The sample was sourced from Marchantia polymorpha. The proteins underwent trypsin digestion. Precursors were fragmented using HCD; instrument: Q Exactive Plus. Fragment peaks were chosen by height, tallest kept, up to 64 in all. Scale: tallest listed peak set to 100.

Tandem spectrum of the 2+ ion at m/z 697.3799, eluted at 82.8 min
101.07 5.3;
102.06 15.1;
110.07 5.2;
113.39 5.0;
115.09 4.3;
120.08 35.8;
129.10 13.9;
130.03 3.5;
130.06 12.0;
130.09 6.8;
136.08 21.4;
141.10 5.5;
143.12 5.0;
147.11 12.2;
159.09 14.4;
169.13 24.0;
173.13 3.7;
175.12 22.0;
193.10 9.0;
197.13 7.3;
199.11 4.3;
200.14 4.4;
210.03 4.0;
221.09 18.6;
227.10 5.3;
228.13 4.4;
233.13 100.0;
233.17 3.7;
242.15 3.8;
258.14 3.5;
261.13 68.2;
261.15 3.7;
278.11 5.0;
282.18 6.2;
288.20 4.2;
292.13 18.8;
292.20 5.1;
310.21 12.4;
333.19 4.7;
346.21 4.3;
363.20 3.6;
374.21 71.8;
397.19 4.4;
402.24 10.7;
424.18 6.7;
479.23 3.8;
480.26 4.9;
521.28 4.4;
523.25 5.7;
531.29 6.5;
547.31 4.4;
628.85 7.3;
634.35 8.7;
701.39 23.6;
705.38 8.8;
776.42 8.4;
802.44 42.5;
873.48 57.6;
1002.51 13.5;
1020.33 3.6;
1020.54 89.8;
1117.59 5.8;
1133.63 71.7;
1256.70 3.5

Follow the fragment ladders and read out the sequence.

The precursor sits at m/z 697.3799 with charge 2+, so the neutral mass is 1392.745 Da.

Stepping through the y ions from the C-terminus, beginning from water plus a proton (19.018):
y1 175.12: +156.10 = R
y2 288.20: +113.08 = L/I
y3 402.24: +114.04 = N
y4 531.29: +129.05 = E
y6 701.39: +170.10 = a gap, perhaps A + V, or G + L/I
y7 802.44: +101.05 = T
y8 873.48: +71.04 = A
y9 1020.54: +147.06 = F
y10 1133.63: +113.09 = L/I
From the last y ion up to MH+: 260.12 = a gap, perhaps L/I + M(+15.99), or P + Y

b ladder as read from the N-terminus, with a proton (1.007) as the base:
b2 261.13: +260.12 = a gap, perhaps L/I + M(+15.99), or P + Y
b3 374.21: +113.08 = L/I
b4 521.28: +147.07 = F

What the steps support is [260.12]LFAT[170.10]ENLR; they leave the rest open. Any L could be I.

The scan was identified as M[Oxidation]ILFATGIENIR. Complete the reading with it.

The gap of 260.12 is M[Oxidation]I, calculated 260.119.
The gap of 170.10 is GI, calculated 170.106.
The peptide's calculated mass is 1392.744 Da.

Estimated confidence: very high
What each peak is: imm(E) = 102.06, imm(F) = 120.08, y1+ = 175.12, b2-CH4SO+ = 197.13, internal-NI-CO = 200.14, internal-NI = 228.13, a2+ = 233.13, b2+ = 261.13, y2+ = 288.20, b3-CH4SO+ = 310.21, a3+ = 346.21, b3+ = 374.21, y3+ = 402.24, b4+ = 521.28, y4+ = 531.29, y6+ = 701.39, y7+ = 802.44, y8+ = 873.48, y9+ = 1020.54, y10+ = 1133.63